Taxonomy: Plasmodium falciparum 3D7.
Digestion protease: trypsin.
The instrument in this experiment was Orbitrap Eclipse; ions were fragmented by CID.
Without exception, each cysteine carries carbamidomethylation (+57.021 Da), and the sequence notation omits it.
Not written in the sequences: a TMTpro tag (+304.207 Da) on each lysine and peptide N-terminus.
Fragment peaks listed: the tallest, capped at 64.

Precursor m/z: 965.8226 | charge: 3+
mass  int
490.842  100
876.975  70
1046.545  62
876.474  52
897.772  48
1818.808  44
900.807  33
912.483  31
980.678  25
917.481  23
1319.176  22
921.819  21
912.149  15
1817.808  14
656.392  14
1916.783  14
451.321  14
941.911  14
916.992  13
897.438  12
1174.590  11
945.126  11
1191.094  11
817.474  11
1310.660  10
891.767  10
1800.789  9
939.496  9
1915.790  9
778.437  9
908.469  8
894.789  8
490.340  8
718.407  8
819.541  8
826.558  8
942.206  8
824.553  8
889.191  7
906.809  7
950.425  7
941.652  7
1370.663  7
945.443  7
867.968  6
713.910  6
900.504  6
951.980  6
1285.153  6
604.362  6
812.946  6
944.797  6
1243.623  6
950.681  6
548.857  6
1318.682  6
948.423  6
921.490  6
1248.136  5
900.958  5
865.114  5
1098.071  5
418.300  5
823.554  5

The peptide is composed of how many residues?
It contains 18 residues.

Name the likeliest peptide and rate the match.
LGENVNDGAS[+79.9663]ENSEDPKK (prob. 0.90); else LGENVNDGASENS[+79.9663]EDPKK (prob. 0.10)
The peaks do not settle the modification site.

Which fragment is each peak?
y3 2+ = 490.84 | y11-H3PO4 2+ isotope = 876.98 | b7 = 1046.55 | y11-H3PO4 2+ = 876.47 | y3 = 980.68 | b15-H3PO4 = 1817.81 | y6 2+ = 656.39 | b15 isotope = 1916.78 | y1 = 451.32 | b5 = 817.47 | b15 = 1915.79 | b4 = 718.41 | b3 = 604.36 | b10-H3PO4 = 1243.62 | b1 = 418.30

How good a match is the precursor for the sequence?
From the calculated m/z, 965.8233, an error of -0.7 ppm follows.

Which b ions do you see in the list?
b1, b3, b4, b5, b7 and b15.

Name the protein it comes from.
Processed variable antigen (P08116), residues 172 to 189 (shared; other genes: 2).